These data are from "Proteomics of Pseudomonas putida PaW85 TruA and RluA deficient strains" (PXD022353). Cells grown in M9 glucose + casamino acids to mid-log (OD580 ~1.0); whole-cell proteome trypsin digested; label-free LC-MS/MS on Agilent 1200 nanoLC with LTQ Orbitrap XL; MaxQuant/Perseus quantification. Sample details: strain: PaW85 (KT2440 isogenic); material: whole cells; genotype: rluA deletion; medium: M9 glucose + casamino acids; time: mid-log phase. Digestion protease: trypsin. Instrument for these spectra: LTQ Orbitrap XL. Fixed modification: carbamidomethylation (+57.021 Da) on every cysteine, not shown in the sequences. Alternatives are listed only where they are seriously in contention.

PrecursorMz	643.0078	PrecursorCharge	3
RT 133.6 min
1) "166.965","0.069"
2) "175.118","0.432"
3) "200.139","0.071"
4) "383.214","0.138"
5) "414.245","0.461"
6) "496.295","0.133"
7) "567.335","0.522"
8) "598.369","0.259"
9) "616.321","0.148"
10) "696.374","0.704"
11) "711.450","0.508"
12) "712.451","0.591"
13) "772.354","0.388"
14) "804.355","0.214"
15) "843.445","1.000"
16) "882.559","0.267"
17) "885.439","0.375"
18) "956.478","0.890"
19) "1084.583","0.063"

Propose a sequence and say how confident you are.
SNVDRAEIAKFEALAHR (99%)

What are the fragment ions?
y1 (175.118); internal-AK (200.139); y3 (383.214); y4 (496.295); y5 (567.335); b11++ (616.321); y6 (696.374); b7 (772.354); y7 (843.445); b8 (885.439); b9 (956.478); b10 (1084.583)

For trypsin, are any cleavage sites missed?
Yes: after R5 and K10 (2 in all).

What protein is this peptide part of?
Ubiquinone biosynthesis O-methyltransferase (ubiG, Q88M10), residues 2 to 18.

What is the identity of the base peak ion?
The ion observed at m/z 843.445 is y7. It represents the last 7 residues (FEALAHR), charge 1+.

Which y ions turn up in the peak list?
y1, y3, y4, y5, y6 and y7.